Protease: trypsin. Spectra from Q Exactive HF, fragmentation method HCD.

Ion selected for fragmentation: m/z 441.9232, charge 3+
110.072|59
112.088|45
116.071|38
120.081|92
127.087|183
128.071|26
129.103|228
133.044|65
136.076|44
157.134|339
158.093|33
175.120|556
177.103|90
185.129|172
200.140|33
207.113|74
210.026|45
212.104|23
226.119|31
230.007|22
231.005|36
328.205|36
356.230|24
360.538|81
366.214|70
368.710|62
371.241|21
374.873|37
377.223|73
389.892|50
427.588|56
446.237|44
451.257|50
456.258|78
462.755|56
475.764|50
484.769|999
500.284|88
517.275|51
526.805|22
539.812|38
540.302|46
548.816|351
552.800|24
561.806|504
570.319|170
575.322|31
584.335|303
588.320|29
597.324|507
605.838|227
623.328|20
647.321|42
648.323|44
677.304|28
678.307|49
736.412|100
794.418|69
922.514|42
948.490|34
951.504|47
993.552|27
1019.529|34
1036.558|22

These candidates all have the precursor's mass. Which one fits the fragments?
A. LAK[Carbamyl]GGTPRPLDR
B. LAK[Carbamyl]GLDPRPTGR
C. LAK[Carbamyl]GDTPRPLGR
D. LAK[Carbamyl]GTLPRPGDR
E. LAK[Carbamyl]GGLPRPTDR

A - LAK[Carbamyl]GGTPRPLDR. Matches among the b and y ions: 10 for A, 8 for B, 8 for C, 8 for D and 8 for E.

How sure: high, 90%
Peak assignments: {"y9++": 484.77, "y1": 175.12, "y11-NH3++": 597.32, "y10-NH3++": 561.81, "a2": 157.13, "y11++": 605.84, "b2": 185.13, "y10++": 570.32, "y6-NH3": 736.41, "y4": 500.28, "y8++": 456.26, "y6++": 377.22, "y6-NH3++": 368.71, "y9-H2O++": 475.76, "y9-NH3": 951.50, "Imm-R-NH3": 112.09, "y1-NH3": 158.09, "b11++": 575.32, "b3": 356.23}